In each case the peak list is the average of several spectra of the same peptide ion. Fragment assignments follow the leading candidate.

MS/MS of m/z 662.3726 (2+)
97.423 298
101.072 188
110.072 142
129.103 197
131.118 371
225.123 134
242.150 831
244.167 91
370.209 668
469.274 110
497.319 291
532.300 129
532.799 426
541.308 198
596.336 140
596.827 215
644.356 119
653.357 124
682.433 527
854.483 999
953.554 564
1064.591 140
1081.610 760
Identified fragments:
244.167 → y2
497.319 → y4
242.150 → b2
370.209 → b3
469.274 → b4
129.103 → y1-H2O
1064.591 → y9-H2O
532.799 → y9-H2O²⁺
596.827 → y10-H2O²⁺
225.123 → b2-NH3
653.357 → precursor-H2O²⁺
101.072 → immonium Q
ID: LQQVGDK[Carboxymethyl]PRPK (0.99)
Modifications: carboxymethylation on K7; Calculated monoisotopic mass: 1322.7306 Da; Matched intensity: 45%; Bonds covered: 5 of 10; Protein: Transcription termination/antitermination protein NusG (nusG, P0AFG0); Residues: 115-125; Taxon: Escherichia coli; Order taken from the database: L1-Q2, G5-K7, P8-R9, P10-K11

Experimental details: The analysed material came from Escherichia coli. Fragmentation type: HCD.